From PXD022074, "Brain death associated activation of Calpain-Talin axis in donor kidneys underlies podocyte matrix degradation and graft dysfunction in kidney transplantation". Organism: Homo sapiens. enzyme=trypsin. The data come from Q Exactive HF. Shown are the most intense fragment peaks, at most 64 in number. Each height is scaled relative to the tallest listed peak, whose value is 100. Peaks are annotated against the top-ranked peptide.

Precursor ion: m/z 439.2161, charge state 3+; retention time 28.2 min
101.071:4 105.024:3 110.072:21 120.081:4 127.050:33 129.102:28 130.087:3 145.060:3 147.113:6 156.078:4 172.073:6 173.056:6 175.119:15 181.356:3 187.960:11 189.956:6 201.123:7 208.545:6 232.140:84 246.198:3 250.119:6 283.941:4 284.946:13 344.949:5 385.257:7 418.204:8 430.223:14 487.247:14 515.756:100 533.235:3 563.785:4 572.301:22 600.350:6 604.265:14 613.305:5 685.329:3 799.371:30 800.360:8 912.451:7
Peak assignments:
m/z 175.119: y1+
m/z 232.140: y2+
m/z 418.204: y4+
m/z 533.235: y5+
m/z 604.265: y6+
m/z 430.223: y8++
m/z 487.247: y9++
m/z 515.756: y10++
m/z 572.301: y11++
m/z 173.056: b2+
m/z 563.785: y11-NH3++
m/z 145.060: a2+
m/z 172.073: int(GN)
ID: GDLGNVRADADGR (secure, 99%)
Modifications: none
Precursor mass error: -0.9 ppm
Explained intensity: 55%
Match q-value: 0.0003
From protein: Copper chaperone for superoxide dismutase (CCS, O14618)
Organism: Homo sapiens
Order taken from the database: G1-D2, V6-R7, A10-D11